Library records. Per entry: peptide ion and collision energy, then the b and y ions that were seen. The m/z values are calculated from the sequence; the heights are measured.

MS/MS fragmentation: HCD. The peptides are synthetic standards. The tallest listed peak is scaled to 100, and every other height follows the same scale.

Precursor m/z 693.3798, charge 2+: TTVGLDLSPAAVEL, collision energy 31
132.102 [100] y1
203.103 [27] b2
261.145 [53] y2
359.193 [13] b4
360.213 [17] y3
472.277 [17] b5
587.304 [26] b6
599.340 [49] y6
686.372 [25] y7
700.388 [15] b7
787.420 [46] b8
955.509 [39] b10
1026.547 [63] b11
1027.567 [39] y10
1125.615 [15] b12

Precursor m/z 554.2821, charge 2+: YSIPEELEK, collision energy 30
147.113 [2] y1
251.103 [18] b2
276.155 [2] y2
364.187 [1] b3
372.692 [17] y6^2
389.239 [5] y3
429.234 [4] y7^2
518.282 [5] y4
647.325 [4] y5
719.325 [1] b6
744.377 [100] y6
832.409 [1] b7
857.461 [13] y7
944.494 [10] y8

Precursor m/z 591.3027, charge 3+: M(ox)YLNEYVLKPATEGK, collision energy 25
147.113 [14] y1
204.134 [22] y2
301.661 [4] y6^2
311.106 [33] b2
365.708 [5] y7^2
422.250 [4] y8^2
424.190 [22] b3
434.225 [4] y4
471.785 [9] y9^2
553.316 [16] y10^2
602.314 [61] y6
617.838 [17] y11^2
667.276 [4] b5
674.859 [100] y12^2
731.401 [69] y13^2
812.933 [29] y14^2
830.339 [3] b6
843.493 [13] y8
929.407 [5] b7
942.562 [4] y9
1042.491 [2] b8
1105.625 [2] y10
1170.586 [2] b9

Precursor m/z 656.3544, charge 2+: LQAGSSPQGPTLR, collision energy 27
175.119 [3] y1
242.150 [62] b2
288.203 [1] y2
313.187 [16] b3
370.208 [4] b4
384.722 [5] y7^2
389.251 [1] y3
428.238 [2] y8^2
457.241 [3] b5
486.303 [5] y4
500.265 [1] y10^2
535.783 [11] y11^2
543.325 [12] y5
599.812 [8] y12^2
671.383 [2] y6
768.436 [50] y7
826.405 [1] b9
855.468 [21] y8
942.500 [12] y9
999.522 [36] y10
1070.559 [100] y11
1137.590 [1] b12
1198.617 [1] y12

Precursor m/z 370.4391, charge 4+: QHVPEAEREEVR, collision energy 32
175.119 [55] y1
266.125 [25] b2
274.187 [85] y2
344.690 [29] y5^2
365.193 [49] b3
372.188 [3] y9^3
403.230 [5] y3
409.212 [30] y6^2
444.730 [100] y7^2
509.252 [45] y8^2
532.273 [13] y4
557.778 [79] y9^2
607.312 [13] y10^2

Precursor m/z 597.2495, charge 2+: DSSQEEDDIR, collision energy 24
175.119 [13] y1
203.066 [25] b2
288.203 [38] y2
290.098 [3] b3
403.230 [9] y3
418.157 [11] b4
452.704 [18] y7^2
496.220 [47] y8^2
518.257 [24] y4
539.736 [5] y9^2
547.199 [12] b5
647.299 [58] y5
676.242 [3] b6
776.342 [100] y6
791.269 [1] b7
904.401 [27] y7
906.296 [4] b8
991.433 [28] y8
1019.380 [1] b9

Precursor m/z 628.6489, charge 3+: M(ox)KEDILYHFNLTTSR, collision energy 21
175.119 [22] y1
276.138 [27] b2
405.180 [12] b3
464.246 [17] y4
488.254 [64] y8^2
520.207 [19] b4
523.752 [100] b8^2
569.786 [28] y9^2
577.330 [23] y5
597.287 [43] b9^2
626.328 [24] y10^2
654.308 [24] b10^2
682.870 [41] y11^2
691.373 [54] y6
710.850 [25] b11^2
740.383 [34] y12^2
746.375 [23] b6
804.904 [74] y13^2
838.442 [73] y7
909.439 [26] b7
975.501 [12] y8

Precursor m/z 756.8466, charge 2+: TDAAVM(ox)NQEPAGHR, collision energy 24
175.119 [12] y1
288.119 [18] b3
359.156 [45] b4
369.199 [21] y3
458.225 [22] b5
537.289 [100] y5
577.772 [57] y10^2
613.291 [42] y11^2
648.809 [100] y12^2
666.332 [20] y6
794.390 [14] y7
908.433 [37] y8
976.404 [39] b9
1055.469 [78] y9
1154.537 [16] y10

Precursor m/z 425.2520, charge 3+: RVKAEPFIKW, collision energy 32
205.097 [55] y1
228.158 [20] b4^2
256.177 [50] b2
292.679 [24] b5^2
333.192 [74] y2
341.206 [25] b6^2
345.702 [57] y5^2
384.272 [35] b3
414.740 [65] b7^2
446.276 [24] y3
455.309 [28] b4
471.282 [19] b8^2
535.329 [9] b9^2
584.352 [100] b5
593.345 [23] y4
681.404 [4] b6
690.397 [44] y5
828.473 [43] b7
941.557 [29] b8

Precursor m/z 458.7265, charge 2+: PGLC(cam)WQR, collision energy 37
155.081 [47] b2
175.119 [33] y1
268.166 [6] b3
303.178 [8] y2
325.147 [1] y4^2
428.196 [3] b4
489.257 [16] y3
614.276 [1] b5
649.287 [41] y4
762.372 [23] y5
819.393 [100] y6

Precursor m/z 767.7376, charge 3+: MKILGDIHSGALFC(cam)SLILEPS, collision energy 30
106.050 [2] y1
203.103 [100] y2
260.143 [5] b2
332.145 [2] y3
373.227 [4] b3
486.311 [3] b4
543.332 [1] b5
562.300 [2] b11^2
618.842 [5] b12^2
658.359 [3] b6
692.376 [4] b13^2
771.443 [2] b7
772.392 [4] b14^2
815.908 [13] b15^2
872.450 [15] b16^2
908.502 [2] b8
928.992 [7] b17^2
985.534 [2] b18^2
995.534 [1] b9
1050.055 [1] b19^2
1052.556 [1] b10
1123.593 [2] b11
1236.677 [2] b12
1383.745 [2] b13
1743.892 [1] b16

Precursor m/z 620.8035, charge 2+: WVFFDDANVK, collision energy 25
147.113 [2] y1
246.181 [1] y2
286.155 [50] b2
360.224 [2] y3
404.695 [1] y7^2
431.261 [5] y4
433.223 [7] b3
478.230 [5] y8^2
527.764 [1] y9^2
546.288 [6] y5
580.292 [1] b4
661.315 [11] y6
695.319 [1] b5
808.384 [25] y7
810.346 [1] b6
881.383 [1] b7
955.452 [100] y8
995.426 [1] b8
1054.520 [10] y9
1094.494 [1] b9

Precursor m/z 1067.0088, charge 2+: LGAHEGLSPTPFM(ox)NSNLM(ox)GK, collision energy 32
147.113 [7] y1
204.134 [13] y2
351.170 [34] y3
379.209 [37] b4
508.251 [65] b5
565.273 [51] b6
665.329 [13] y6
678.357 [78] b7
765.389 [100] b8
779.372 [8] y7
946.438 [17] y17^2
963.489 [31] b10
1170.528 [31] y10
1207.611 [13] b12
1368.629 [42] y12
1455.661 [21] y13
1625.766 [8] y15